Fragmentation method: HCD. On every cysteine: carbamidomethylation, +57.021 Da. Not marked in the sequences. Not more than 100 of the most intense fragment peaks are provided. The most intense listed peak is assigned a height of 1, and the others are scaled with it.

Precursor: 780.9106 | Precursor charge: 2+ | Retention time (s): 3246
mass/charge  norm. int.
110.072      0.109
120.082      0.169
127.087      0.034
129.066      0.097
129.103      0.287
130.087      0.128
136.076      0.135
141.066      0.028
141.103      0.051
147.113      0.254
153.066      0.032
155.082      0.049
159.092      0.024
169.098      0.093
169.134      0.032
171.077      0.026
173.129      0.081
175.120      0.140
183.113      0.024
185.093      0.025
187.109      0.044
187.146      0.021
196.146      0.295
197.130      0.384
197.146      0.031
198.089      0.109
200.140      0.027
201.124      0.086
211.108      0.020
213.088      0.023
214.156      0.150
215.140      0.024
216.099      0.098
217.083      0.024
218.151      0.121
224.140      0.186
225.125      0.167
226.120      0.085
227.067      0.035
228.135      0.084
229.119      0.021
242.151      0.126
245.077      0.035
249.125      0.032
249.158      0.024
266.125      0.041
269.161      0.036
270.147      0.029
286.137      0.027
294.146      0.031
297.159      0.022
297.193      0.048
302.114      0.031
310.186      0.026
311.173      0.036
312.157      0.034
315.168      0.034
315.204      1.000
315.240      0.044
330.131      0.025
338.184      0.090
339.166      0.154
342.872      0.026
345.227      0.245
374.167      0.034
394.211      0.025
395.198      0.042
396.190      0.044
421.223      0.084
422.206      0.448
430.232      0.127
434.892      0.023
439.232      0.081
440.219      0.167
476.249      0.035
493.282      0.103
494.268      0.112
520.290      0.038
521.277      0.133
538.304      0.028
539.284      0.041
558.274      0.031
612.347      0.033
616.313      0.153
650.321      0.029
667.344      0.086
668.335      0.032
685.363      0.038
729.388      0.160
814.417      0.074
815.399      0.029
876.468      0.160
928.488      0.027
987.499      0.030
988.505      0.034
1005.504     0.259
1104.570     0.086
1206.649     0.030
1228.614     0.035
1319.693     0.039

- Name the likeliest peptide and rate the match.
    QLNTVEFLWDPAK (confident, 99%)

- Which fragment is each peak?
  * 147.113 = y1 +K
* 218.151 = y2 +A
* 315.204 = y3 +P
* 430.232 = y4 +D
* 616.313 = y5 +W
* 729.388 = y6 +L
* 876.468 = y7 +F
* 1005.504 = y8 +E
* 1104.570 = y9 +V
* 242.151 = b2 +QL
* 685.363 = b6
* 129.103 = y1-H2O
* 130.087 = y1-NH3
* 200.140 = y2-H2O
* 201.124 = y2-NH3
* 297.193 = y3-H2O
* 987.499 = y8-H2O
* 224.140 = b2-H2O
* 225.125 = b2-NH3
* 338.184 = b3-H2O
* 339.166 = b3-NH3
* 439.232 = b4-H2O
* 440.219 = b4-NH3
* 538.304 = b5-H2O
* 539.284 = b5-NH3
* 667.344 = b6-H2O
* 668.335 = b6-NH3
* 814.417 = b7-H2O
* 815.399 = b7-NH3
* 928.488 = b8-NH3
* 1228.614 = b10-H2O
* 214.156 = a2
* 141.103 = int. PA-CO
* 169.098 = int. PA
* 185.093 = int. DP-CO
* 198.089 = int. NT-H2O
* 211.108 = int. VE-H2O
* 213.088 = int. DP
* 216.099 = int. NT
* 228.135 = int. LN
* 229.119 = int. VE
* 297.159 = int. NTV-H2O
* 302.114 = int. WD
* 315.168 = int. NTV
* 120.082 = imm. F
* 159.092 = imm. W
* 988.505 = y8-H2O+i

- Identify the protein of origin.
  Alpha-globin transcription factor CP2 (TFCP2, Q12800), residues 169 to 181.

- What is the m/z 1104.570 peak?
  m/z 1104.570 corresponds to y9, i.e. the last 9 residues (VEFLWDPAK), charge 1+.